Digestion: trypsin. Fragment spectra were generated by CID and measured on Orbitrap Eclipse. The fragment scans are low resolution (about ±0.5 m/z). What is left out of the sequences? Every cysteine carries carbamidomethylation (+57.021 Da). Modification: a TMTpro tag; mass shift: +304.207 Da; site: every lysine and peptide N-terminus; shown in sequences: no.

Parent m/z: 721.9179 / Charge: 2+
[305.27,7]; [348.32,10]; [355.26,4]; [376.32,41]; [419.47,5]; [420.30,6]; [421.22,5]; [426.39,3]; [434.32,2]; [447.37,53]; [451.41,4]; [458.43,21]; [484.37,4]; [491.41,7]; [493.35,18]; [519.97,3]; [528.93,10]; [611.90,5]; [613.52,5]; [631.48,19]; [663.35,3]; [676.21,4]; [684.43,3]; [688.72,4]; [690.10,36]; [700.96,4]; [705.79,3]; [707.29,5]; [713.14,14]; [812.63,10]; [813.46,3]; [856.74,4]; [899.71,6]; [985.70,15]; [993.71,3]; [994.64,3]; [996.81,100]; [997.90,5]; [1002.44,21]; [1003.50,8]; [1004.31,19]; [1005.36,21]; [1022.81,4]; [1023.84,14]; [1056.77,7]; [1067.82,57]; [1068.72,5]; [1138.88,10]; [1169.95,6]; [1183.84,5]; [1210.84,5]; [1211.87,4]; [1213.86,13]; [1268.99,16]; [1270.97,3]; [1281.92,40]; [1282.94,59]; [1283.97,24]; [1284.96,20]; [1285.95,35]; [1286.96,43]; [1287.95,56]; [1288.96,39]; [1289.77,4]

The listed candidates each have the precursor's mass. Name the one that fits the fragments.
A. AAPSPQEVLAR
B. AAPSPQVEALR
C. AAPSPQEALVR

The answer is C. Looking at matched b and y ions, we get 11 for A, 9 for B and 13 for C.

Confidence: firm, 99%
What each peak is: a1 = 348.32, b1 = 376.32, a2 = 419.47, b2 = 447.37, y4 = 458.43, b4-H2O = 613.52, b4 = 631.48, parent-H2O²⁺ = 713.14, y7 = 812.63, y7 M+1 = 813.46, b6 = 856.74, y8 = 899.71, b7 = 985.70, y9 = 996.81, y9 M+1 = 997.90, b8 = 1056.77, y10 = 1067.82, y10 M+1 = 1068.72, b9 = 1169.95, b10 = 1268.99